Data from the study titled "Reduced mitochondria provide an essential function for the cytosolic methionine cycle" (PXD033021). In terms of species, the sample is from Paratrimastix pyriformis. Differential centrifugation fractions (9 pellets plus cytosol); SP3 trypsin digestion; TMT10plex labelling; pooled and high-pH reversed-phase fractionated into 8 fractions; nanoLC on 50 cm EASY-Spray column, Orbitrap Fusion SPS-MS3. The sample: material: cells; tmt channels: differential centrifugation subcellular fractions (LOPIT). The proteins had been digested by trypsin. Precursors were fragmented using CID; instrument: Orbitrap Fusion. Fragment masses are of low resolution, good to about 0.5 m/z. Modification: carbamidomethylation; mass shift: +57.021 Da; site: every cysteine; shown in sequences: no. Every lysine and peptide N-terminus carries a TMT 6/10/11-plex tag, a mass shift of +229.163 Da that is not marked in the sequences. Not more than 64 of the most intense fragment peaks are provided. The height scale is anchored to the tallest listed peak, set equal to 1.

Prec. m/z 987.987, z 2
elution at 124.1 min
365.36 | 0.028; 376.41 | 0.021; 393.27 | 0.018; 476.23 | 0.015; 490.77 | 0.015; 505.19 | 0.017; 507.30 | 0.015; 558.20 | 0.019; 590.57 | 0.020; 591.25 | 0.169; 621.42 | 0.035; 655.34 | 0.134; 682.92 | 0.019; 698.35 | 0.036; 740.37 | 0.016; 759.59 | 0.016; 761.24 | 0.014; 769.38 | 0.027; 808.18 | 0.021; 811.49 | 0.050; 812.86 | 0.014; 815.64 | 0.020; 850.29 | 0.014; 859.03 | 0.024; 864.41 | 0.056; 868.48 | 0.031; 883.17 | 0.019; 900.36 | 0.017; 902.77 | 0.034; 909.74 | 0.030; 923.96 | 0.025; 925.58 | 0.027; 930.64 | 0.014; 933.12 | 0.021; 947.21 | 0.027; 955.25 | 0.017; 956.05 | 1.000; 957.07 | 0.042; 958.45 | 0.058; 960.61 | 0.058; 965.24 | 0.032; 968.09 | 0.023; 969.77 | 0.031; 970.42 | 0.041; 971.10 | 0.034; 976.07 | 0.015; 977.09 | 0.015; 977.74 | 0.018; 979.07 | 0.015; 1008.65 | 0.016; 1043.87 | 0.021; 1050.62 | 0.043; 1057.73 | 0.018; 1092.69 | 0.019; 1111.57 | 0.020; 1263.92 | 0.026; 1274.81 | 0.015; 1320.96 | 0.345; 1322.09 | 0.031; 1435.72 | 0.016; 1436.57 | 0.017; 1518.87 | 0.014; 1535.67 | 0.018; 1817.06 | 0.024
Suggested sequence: YM(ox)N(deam)GGGVWGWNMK (prob. 99%)
PTMs: oxidation on M2 and deamidation on N3 | Formula: C84[13C]8H133N19[15N]2O23S2 | Calculated monoisotopic mass: 1973.9534 Da | Intensity explained: 25% | Backbone bonds with an ion: 6 of 12 | Taxon: Paratrimastix pyriformis | Observed mass: 1973.959 Da
Annotation:
  376.41 y1
  621.42 y3
  864.41 y5
  1050.62 y6
  1320.96 y10
  655.34 b3
  769.38 b5
  925.58 b7
  1111.57 b8
  365.36 a1
  1322.09 y10 13C